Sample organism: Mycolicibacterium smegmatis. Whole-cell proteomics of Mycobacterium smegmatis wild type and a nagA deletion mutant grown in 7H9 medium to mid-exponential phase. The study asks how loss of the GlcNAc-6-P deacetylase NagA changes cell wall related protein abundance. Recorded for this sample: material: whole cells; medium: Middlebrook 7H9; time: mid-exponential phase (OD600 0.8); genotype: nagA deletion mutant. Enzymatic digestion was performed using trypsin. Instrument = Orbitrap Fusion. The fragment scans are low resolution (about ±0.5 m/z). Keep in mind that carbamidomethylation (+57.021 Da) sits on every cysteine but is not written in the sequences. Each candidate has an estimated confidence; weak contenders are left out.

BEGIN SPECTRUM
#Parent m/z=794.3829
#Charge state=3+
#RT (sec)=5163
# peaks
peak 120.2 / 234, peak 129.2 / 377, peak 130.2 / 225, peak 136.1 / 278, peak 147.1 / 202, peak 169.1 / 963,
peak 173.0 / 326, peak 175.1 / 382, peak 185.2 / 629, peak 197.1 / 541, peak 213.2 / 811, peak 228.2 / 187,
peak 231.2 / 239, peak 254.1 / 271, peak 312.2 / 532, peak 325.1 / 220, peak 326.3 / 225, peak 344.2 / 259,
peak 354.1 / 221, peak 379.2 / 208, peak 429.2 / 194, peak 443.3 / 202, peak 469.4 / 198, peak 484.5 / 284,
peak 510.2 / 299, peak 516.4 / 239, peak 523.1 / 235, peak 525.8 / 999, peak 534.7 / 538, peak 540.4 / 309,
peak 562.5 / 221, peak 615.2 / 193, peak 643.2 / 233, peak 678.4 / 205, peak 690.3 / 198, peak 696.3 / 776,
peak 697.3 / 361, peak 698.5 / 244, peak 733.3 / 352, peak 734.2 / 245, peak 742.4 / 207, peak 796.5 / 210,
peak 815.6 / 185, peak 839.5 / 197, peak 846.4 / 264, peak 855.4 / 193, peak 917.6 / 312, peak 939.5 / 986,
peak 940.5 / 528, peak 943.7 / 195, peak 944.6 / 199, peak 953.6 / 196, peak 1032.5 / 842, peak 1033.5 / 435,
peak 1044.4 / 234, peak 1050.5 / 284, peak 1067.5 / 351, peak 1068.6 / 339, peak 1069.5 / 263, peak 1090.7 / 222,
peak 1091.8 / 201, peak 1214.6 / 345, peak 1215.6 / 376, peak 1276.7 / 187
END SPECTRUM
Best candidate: PVGVFSHDQTVFQGSVGEMFGR
How sure: almost certain
Competing matches: none close
Modifications: none
Chemical formula: C106H157N29O32S
Calculated mass: 2380.1270 Da
Cleavages seen: 11 of 21
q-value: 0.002
Protein: Propionyl-CoA carboxylase beta chain (MSMEG_6391, A0R616)
Location: 85-106
Precursor neutral mass: 2380.127 Da
Annotation: y1 (175.1); y3 (379.2); y4 (510.2); y6 (696.3); y9 (939.5); y10 (1067.5); y11 (1214.6); b2 (197.1); b3 (254.1); b8 (839.5); b9(2+) (484.5); y6-18 (678.4); a2 (169.1); b10(2+) or y10(2+) (534.7); b10-18 or y10-17 (1050.5); immonium F (120.2); y6 iso1 (697.3); y9 iso1 (940.5)